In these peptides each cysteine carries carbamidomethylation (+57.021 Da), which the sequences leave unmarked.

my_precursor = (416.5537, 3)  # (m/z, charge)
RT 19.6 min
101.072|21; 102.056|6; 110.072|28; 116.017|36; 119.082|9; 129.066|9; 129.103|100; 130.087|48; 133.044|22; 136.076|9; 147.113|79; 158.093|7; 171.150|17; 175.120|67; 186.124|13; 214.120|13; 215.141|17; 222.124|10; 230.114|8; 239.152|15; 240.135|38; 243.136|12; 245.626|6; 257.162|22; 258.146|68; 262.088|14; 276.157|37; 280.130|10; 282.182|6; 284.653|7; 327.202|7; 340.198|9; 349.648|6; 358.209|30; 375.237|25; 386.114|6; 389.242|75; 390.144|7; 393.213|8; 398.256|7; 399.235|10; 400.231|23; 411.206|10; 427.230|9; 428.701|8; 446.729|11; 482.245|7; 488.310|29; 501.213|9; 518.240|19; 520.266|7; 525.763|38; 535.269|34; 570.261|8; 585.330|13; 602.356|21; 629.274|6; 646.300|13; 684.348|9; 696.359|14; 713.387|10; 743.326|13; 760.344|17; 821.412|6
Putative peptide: KQTCQNVLEK
Probability: 99%
Not ruled out: n/a
Mods: only the fixed ones
Chemical formula: C51H90N16O18S
Calculated monoisotopic mass: 1246.6340 Da
Share of listed intensity explained: 62%
Observed mass: 1246.639 Da
Fragment matches: y1-H2O 129.103; y1 147.113; y3 389.242; y2-H2O 258.146; y1-NH3 130.087; b2-NH3 240.135; y2 276.157; b3 358.209; y4 488.310; b2 257.162; immonium C(cam) 133.044; immonium Q 101.072; y5 602.356; b4 518.240; b6 760.344; int LE-CO 215.141; b2-H2O 239.152; int TC 262.088; y5-NH3 585.330; int NV 214.120; b5 646.300; int NV-CO 186.124; int LE 243.136; y6-NH3 713.387; b3-H2O 340.198; b4-NH3 501.213; int QT 230.114; int QTC 390.144; int NVL 327.202; immonium E 102.056; b5-NH3 629.274

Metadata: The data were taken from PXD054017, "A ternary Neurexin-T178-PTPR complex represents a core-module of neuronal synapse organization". The study's record names Mus musculus and Rattus norvegicus. Peptides were produced with trypsin as the protease. How were the ions fragmented? By HCD.